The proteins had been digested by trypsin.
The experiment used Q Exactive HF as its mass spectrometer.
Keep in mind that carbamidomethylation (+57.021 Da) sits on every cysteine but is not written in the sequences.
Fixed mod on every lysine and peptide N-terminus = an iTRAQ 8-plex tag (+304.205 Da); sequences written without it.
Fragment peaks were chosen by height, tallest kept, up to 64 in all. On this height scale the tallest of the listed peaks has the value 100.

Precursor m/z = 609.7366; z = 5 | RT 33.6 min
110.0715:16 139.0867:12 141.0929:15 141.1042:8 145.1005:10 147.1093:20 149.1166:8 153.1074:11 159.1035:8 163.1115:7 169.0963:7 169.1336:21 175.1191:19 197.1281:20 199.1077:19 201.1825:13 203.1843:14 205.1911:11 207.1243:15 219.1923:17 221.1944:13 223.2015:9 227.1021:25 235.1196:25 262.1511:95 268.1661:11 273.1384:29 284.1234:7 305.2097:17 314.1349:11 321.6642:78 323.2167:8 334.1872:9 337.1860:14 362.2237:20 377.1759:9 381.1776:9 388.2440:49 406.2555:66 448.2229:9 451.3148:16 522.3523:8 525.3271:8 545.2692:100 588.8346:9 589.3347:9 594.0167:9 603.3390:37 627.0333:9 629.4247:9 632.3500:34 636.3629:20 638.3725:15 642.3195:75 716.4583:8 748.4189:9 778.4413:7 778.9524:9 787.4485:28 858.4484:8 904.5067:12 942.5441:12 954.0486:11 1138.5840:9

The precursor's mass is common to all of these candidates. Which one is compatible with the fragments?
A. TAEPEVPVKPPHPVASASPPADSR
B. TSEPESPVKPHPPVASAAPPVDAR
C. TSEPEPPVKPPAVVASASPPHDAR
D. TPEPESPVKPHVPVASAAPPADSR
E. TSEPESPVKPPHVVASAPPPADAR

D = TPEPESPVKPHVPVASAAPPADSR. b and y ions that find a matching peak: 9 for A, 3 for B, 3 for C, 17 for D and 3 for E.

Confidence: secure
Interpreted peaks: 110.0715 Imm-H; 169.0963 int AP; 169.1336 int PV-CO; 175.1191 y1; 197.1281 int PV; 199.1077 int PE-CO; 207.1243 int PH-CO; 227.1021 int PE; 235.1196 int PH; 262.1511 y2; 268.1661 int PVA; 273.1384 y5 2+; 284.1234 int PAD; 305.2097 tag ion; 314.1349 int PES; 321.6642 y6 2+; 334.1872 int PHV; 337.1860 int AAPP; 377.1759 y3; 381.1776 int PPAD; 406.2555 b1; 448.2229 y4; 545.2692 y5; 603.3390 b11 3+; 629.4247 int PVK; 632.3500 b3; 636.3629 b12 3+; 642.3195 y6; 716.4583 int SPVK; 778.4413 b9-H2O 2+; 778.9524 b9-NH3 2+; 787.4485 b9 2+; 858.4484 b5; 904.5067 b11 2+; 954.0486 b12 2+; 1138.5840 y12